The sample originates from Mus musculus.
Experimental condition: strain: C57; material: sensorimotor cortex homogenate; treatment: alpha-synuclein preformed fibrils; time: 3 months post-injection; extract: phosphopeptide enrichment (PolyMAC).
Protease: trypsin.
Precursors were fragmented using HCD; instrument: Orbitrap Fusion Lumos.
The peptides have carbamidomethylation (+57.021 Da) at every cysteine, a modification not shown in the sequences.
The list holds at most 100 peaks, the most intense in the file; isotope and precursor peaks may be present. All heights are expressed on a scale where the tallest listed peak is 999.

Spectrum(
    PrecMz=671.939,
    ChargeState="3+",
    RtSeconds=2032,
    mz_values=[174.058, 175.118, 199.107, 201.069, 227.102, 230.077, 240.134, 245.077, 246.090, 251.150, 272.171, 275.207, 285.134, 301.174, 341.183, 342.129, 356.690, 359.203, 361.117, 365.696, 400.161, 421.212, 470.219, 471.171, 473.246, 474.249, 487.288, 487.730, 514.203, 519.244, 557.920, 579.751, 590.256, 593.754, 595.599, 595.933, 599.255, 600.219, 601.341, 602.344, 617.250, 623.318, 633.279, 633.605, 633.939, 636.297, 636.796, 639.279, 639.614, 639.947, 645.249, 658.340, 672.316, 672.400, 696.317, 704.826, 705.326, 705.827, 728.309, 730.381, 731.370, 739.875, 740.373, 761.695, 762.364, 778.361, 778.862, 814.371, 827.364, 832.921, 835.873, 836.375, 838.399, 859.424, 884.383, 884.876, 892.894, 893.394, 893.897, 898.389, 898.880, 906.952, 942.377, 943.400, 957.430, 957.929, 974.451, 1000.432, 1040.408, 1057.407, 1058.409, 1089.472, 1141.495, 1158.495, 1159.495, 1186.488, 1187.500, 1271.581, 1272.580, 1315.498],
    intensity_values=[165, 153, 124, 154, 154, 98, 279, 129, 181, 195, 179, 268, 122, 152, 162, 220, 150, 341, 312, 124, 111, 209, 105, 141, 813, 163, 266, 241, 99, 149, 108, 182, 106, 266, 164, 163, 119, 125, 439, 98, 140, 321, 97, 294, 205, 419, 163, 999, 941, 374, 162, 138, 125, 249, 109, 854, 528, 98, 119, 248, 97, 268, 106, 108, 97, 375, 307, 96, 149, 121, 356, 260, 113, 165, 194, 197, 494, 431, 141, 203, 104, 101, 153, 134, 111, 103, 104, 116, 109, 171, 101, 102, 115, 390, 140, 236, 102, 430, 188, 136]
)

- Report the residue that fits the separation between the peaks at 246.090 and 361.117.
  The difference is 115.027, which corresponds to aspartate (D), residue mass 115.027.

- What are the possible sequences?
  MNDFHIS(ph)DDEEKNSPR [0.99]

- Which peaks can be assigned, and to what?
  175.118 y1 | 272.171 y2 | 359.203 y3 | 473.246 y4 | 601.341 y5 | 301.174 y5^2+ | 730.381 y6 | 365.696 y6^2+ | 859.424 y7 | 974.451 y8 | 487.730 y8^2+ | 1089.472 y9 | 246.090 b2 | 361.117 b3 | 645.249 b5 | 356.690 y6-18^2+ | 421.212 y7-18^2+ | 957.430 y8-17 | 1158.495 y10-98 | 579.751 y10-98^2+ | 1271.581 y11-98 | 636.297 y11-98^2+ | 704.826 y12-98^2+ | 778.361 y13-98^2+ | 835.873 y14-98^2+ | 892.894 y15-98^2+ | 942.377 b8-98 | 1057.407 b9-98 | 1315.498 b11-98 | 617.250 a5 | 639.279 precursor-98^3+ | 230.077 int(ND) | 245.077 int(DE) | 251.150 int(HI) | 285.134 int(FH) | 400.161 int(DFH) | 514.203 int(NDFH) | 474.249 y4 isotope | 602.344 y5 isotope | 636.796 y11-98^2+ isotope | 639.614 precursor-98^3+ isotope | 639.947 precursor-98^3+ 2nd isotope | 705.326 y12-98^2+ isotope | 705.827 y12-98^2+ 2nd isotope | 778.862 y13-98^2+ isotope | 836.375 y14-98^2+ isotope | 893.394 y15-98^2+ isotope | 893.897 y15-98^2+ 2nd isotope | 1058.409 b9-98 isotope | 1159.495 y10-98 isotope | 1272.580 y11-98 isotope